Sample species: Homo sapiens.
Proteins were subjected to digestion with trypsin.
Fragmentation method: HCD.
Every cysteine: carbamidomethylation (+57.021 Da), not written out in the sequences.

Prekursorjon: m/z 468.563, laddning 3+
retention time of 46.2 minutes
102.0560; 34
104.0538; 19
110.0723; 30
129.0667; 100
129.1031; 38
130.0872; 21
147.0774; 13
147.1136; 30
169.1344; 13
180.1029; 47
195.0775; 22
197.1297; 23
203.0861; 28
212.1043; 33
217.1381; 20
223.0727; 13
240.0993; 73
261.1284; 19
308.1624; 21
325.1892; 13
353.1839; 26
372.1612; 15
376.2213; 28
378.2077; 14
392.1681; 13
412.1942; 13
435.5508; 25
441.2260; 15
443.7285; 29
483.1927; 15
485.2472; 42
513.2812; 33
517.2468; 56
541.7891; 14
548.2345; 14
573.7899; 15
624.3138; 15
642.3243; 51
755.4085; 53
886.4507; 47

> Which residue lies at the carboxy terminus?
Residue: lysine (K).

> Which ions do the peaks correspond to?
102.0560 = a1, 104.0538 = immonium M, 110.0723 = immonium H, 129.1031 = y1-H2O, 130.0872 = y1-NH3, 147.1136 = y1, 180.1029 = y3-NH3++, 240.0993 = b2-H2O, 261.1284 = internal IM[Oxidation], 353.1839 = b3-H2O, 376.2213 = y3, 378.2077 = y6++, 392.1681 = internal IM[Oxidation]M, 443.7285 = y7++, 485.2472 = y8-CH4SO++, 513.2812 = y4, 517.2468 = y8++, 541.7891 = y9-CH4SO++, 573.7899 = y9++, 624.3138 = y5-H2O, 642.3243 = y5, 755.4085 = y6, 886.4507 = y7

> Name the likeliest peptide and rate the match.
EQIM[Oxidation]MLEHTQK, 99%

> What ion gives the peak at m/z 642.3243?
m/z 642.3243, ion y5, the last 5 residues (EHTQK), charge 1+.

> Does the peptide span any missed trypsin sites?
Zero.

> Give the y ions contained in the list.
y1, y3, y4, y5, y6, y7, y8 and y9.